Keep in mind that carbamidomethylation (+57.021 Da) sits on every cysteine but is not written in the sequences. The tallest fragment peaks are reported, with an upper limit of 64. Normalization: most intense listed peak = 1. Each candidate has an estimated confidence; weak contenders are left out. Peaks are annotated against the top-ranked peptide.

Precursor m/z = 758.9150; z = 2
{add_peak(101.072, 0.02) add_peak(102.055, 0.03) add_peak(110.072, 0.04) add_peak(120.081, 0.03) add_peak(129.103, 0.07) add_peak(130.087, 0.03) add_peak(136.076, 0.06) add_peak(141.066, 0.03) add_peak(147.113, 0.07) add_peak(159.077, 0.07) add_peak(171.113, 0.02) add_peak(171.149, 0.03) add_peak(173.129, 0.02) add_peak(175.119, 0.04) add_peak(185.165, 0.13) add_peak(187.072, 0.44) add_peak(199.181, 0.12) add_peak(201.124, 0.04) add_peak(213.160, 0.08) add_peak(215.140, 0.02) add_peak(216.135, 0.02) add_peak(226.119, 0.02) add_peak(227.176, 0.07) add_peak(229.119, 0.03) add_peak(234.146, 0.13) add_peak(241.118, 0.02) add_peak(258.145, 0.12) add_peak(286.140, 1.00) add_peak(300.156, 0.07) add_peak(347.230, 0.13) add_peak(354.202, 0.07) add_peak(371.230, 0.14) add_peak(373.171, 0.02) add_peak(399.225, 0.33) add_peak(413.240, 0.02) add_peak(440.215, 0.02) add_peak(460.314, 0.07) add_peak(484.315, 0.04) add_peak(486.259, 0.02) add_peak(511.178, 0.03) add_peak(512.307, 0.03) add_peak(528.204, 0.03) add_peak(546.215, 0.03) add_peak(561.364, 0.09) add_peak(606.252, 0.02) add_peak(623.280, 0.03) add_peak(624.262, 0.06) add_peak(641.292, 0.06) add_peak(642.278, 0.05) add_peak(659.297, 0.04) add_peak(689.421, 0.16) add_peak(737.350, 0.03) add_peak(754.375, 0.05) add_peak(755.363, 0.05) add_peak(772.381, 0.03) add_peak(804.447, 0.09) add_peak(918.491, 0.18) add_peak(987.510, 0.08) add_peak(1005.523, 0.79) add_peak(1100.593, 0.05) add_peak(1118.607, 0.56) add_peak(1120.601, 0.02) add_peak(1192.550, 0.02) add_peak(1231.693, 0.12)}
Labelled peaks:
- 147.113: y(1)
- 234.146: y(2)
- 347.230: y(3)
- 460.314: y(4)
- 561.364: y(5)
- 689.421: y(7)
- 804.447: y(8)
- 918.491: y(9)
- 1005.523: y(10)
- 1118.607: y(11)
- 1231.693: y(12)
- 187.072: b(2)
- 286.140: b(3)
- 399.225: b(4)
- 512.307: b(5)
- 129.103: y(1)-18
- 130.087: y(1)-17
- 216.135: y(2)-18
- 987.510: y(10)-18
- 1100.593: y(11)-18
- 159.077: a(2)
- 258.145: a(3)
- 371.230: a(4)
- 484.315: a(5)
- 173.129: int IS-28
- 185.165: int VI-28
- 199.181: int II-28
- 201.124: int IS
- 213.160: int VI
- 215.140: int TI
- 227.176: int II
- 229.119: int EV
- 102.055: imm(E)
First choice: GEVIISNDGATILSK
P(correct): 99%
Other possibilities: none found
Modifications: none; Theoretical neutral mass: 1515.8144 Da; Share of listed intensity explained: 84%; Neutral mass: 1515.815 Da; Order not shown by the fragments: G1-E2, G9-A10

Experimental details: Sample: Trypanosoma brucei. Experimental condition: material: cells; time: bloodstream form. Enzymatic digestion was performed using trypsin. Instrument of acquisition: Q Exactive. These are deconvoluted peaks, so an ion of higher charge, the precursor included, can appear at its 1+ m/z.